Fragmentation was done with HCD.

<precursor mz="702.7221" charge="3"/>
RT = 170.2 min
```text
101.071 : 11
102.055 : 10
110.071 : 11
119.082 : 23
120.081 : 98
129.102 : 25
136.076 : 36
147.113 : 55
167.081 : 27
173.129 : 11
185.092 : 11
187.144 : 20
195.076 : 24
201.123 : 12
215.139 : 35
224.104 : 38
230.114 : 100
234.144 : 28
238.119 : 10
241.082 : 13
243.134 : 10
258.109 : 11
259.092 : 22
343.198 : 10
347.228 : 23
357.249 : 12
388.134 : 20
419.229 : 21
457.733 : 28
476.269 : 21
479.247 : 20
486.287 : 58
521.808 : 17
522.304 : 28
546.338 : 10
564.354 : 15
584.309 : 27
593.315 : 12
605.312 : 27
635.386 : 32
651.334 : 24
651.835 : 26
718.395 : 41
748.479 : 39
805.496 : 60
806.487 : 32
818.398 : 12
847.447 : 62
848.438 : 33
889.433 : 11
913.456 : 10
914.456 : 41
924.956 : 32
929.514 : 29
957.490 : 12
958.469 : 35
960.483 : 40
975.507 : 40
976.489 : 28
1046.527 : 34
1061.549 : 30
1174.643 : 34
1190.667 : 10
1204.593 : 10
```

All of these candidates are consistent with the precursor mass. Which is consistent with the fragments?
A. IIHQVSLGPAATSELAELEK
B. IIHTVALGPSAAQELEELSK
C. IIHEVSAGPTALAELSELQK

B, peptide IIHTVALGPSAAQELEELSK. Counting the matched b and y ions gives 1 for A, 15 for B and 1 for C.

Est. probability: 99%
Fragment matches:
- 147.113: y1 +K
- 234.144: y2 +S
- 347.228: y3 +L
- 476.269: y4 +E
- 605.312: y5 +E
- 718.395: y6 +L
- 847.447: y7 +E
- 975.507: y8 +Q
- 1046.527: y9 +A
- 1204.593: y11 +SA
- 651.334: y12 2+ +P
- 564.354: b5
- 635.386: b6 +A
- 748.479: b7 +L
- 805.496: b8 +G
- 129.102: y1-H2O
- 957.490: y8-H2O
- 958.469: y8-NH3
- 479.247: y8-H2O 2+
- 546.338: b5-H2O
- 486.287: b10-H2O 2+
- 521.808: b11-H2O 2+
- 230.114: int SAA
- 101.071: immonium Q
- 102.055: immonium E
- 110.071: immonium H
- 651.835: y12 2+ isotope